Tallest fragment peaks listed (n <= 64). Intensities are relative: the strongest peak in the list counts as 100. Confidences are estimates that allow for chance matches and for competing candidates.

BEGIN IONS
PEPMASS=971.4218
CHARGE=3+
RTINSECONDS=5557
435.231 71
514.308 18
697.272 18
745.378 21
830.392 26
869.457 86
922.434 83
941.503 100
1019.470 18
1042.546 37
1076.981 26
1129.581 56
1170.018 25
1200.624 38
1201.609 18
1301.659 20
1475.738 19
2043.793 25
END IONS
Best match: NDQDTWDYTNPNLSGQGDPGSNPNKR + a sodium ion in place of a proton (+21.982 Da) (site open)
Assignment confidence: 40%
Precursor neutral mass: 2911.244 Da
Fragment ions: 435.231 is y8^2+, 514.308 is y4, 830.392 is y16^2+, 869.457 is y8, 1019.470 is y19^2+, 1076.981 is y20^2+, 1170.018 is y21^2+, 2043.793 is b18

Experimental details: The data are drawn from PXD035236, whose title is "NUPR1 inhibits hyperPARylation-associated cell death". The sample was prepared from Homo sapiens. Recorded for this sample: strain: MiaPaCa-2; material: cell lysate immunoprecipitate; genotype: Flag-NUPR1 overexpression; treatment: glucose starvation; time: 24 h; extract: anti-Flag immunoprecipitation. The digestion used trypsin. Measured on Q Exactive Plus (HCD).